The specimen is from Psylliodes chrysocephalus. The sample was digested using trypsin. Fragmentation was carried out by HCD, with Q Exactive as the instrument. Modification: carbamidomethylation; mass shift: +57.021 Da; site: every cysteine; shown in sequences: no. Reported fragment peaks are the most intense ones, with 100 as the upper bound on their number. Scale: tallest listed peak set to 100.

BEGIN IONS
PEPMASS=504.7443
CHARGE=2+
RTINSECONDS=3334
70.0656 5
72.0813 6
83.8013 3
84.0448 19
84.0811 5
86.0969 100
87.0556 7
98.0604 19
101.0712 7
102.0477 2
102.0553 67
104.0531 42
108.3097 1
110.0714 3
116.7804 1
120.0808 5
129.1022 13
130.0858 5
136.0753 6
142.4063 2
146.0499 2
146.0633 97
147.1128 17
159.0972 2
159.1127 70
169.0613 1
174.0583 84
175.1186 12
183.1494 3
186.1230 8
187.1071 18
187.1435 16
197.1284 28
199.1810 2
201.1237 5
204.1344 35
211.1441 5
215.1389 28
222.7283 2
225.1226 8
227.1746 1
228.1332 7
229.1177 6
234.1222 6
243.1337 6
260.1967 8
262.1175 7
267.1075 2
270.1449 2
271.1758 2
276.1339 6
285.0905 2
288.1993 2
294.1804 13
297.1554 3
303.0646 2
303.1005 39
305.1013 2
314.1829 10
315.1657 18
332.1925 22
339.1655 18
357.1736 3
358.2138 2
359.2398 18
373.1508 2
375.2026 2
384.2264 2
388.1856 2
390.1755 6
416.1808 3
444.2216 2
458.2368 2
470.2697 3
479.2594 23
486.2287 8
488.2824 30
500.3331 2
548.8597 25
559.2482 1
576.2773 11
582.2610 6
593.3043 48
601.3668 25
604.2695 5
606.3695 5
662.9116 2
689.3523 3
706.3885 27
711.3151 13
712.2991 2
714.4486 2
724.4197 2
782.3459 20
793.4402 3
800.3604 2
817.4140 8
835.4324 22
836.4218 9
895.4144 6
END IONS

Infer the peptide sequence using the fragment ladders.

A precursor at m/z 504.7443 with charge 2+ means a neutral mass of 1007.474 Da.

With water plus a proton (19.018) as the starting point, the y ladder from the C-terminus reads:
y1 147.1128: +128.0950 = K
y2 204.1344: +57.0216 = G
y3 332.1925: +128.0581 = Q
y4 479.2594: +147.0669 = F
y5 593.3043: +114.0449 = N
y6 706.3885: +113.0842 = L/I
y7 835.4324: +129.0439 = E
Whole peptide (MH+) minus the last y ion: 173.05 = M with the terminal +42.01

b ladder, starting at 1.007 for a proton, read from the N-terminus:
b1 174.0583: +173.0510 = M with the terminal +42.01
b2 303.1005: +129.0422 = E
b3 416.1808: +113.0803 = L/I

The spectrum is assigned to [Acetyl]-MEINFQGK, calculated mass 1007.475 Da. Note that the steps do not separate L from I.

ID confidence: very strong, 99%
Peak identities:
imm E-H2O 84.0448
imm K-NH3 84.0811
imm L/I 86.0969
imm N 87.0556
imm Q 101.0712
imm E 102.0553
imm M 104.0531
imm F 120.0808
y1-H2O 129.1022
y1-NH3 130.0858
a1 146.0633
y1 147.1128
b1 174.0583
y2-H2O 186.1230
y2-NH3 187.1071
y2 204.1344
EI-CO internal 215.1389
EI-H2O internal 225.1226
IN internal 228.1332
NF-CO internal 234.1222
EI internal 243.1337
NF internal 262.1175
FQ internal 276.1339
b2-H2O 285.0905
y5++ 297.1554
b2 303.1005
y3-H2O 314.1829
y3-NH3 315.1657
y3 332.1925
EIN-H2O internal 339.1655
EIN internal 357.1736
INF internal 375.2026
a3 388.1856
NFQ internal 390.1755
b3 416.1808
y4 479.2594
y5-NH3 576.2773
y5 593.3043
y6 706.3885
y7-H2O 817.4140
y7 835.4324